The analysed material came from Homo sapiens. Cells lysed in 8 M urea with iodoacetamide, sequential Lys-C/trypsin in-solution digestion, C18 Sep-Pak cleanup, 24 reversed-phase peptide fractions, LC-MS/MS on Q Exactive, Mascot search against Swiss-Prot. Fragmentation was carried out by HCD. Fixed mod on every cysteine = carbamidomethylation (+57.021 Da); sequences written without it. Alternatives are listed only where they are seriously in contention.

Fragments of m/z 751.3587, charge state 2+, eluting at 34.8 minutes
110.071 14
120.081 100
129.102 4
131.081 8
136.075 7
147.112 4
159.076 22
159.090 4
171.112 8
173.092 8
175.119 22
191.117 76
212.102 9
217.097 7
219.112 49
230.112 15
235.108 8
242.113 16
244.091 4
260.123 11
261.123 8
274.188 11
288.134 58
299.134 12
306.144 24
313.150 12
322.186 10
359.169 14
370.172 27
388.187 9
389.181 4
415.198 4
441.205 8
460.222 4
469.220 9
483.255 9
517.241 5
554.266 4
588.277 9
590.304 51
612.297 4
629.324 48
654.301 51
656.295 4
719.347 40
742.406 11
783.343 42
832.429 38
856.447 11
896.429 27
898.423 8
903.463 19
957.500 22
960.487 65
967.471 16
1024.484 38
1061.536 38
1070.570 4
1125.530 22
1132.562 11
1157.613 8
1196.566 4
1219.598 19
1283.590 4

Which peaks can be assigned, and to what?
F immonium (120.08), a(2) (191.12), y(9)-64 (960.49), b(3)-18 (288.13), y(5)-64 (590.30), y(5) (654.30), b(2) (219.11), y(6) (783.34), y(6)-64 (719.35), y(10)-64 (1061.54), y(9) (1024.48), y(7)-64 (832.43), y(7) (896.43), b(3) (306.14), y(10) (1125.53), y(1) (175.12), SA internal (159.08), y(12)-64 (1219.60), y(8)-64 (903.46), y(8) (967.47), SAT-18 internal (242.11), ATG internal (230.11), b(4)-18 (359.17), SAT internal (260.12), y(2) (322.19), y(3) (469.22), ATG-18 internal (212.10), b(7)-18 (588.28), AT internal (173.09), FS internal (235.11), SA-28 internal (131.08), FS-18 internal (217.10), b(6)-18 (517.24), y(12) (1283.59), y(10)-18^2 (554.27), b(5)-18 (460.22), y(11) (1196.57)

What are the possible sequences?
AFSATGALEGQM(ox)FR (confidence 0.99)

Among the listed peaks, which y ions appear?
y1, y2, y3, y5, y6, y7, y8, y9, y10, y11 and y12.

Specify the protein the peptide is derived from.
Procathepsin L (CTSL, P07711), residues 140 to 153; number of other genes with the same peptide: 1.